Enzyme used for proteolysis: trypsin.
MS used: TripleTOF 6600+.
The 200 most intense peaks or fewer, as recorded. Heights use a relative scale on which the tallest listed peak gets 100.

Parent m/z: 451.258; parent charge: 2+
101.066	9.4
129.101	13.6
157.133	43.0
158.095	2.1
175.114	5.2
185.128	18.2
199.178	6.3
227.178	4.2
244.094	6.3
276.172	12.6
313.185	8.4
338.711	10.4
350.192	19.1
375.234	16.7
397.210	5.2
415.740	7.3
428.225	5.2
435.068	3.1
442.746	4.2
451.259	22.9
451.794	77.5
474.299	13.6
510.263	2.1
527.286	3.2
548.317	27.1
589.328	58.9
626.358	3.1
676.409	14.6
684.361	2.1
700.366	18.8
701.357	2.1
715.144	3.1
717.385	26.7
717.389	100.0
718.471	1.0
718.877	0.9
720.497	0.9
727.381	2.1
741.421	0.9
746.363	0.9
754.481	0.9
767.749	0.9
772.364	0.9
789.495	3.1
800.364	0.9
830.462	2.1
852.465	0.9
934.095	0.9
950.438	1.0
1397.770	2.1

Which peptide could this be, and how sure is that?
ALQDVVTR (prob. 99%)

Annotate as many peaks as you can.
157.13 [a2+], 158.10 [y1-NH3+], 185.13 [b2+], 244.09 [int(QD)], 276.17 [y2+], 313.19 [b3+], 350.19 [y6-H2O++], 375.23 [y3+], 415.74 [y7++], 442.75 [parent-NH3++], 451.26 [parent++], 474.30 [y4+], 510.26 [b5-NH3+], 527.29 [b5+], 589.33 [y5+], 626.36 [b6+], 700.37 [y6-NH3+], 717.39 [y6+], 830.46 [y7+]

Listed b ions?
b2, b3, b5 and b6.

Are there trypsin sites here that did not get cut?
Missed sites: 0.

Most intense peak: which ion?
m/z 717.389 represents y6+, namely the last 6 residues (QDVVTR), charge 1+.

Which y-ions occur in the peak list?
y2, y3, y4, y5, y6 and y7.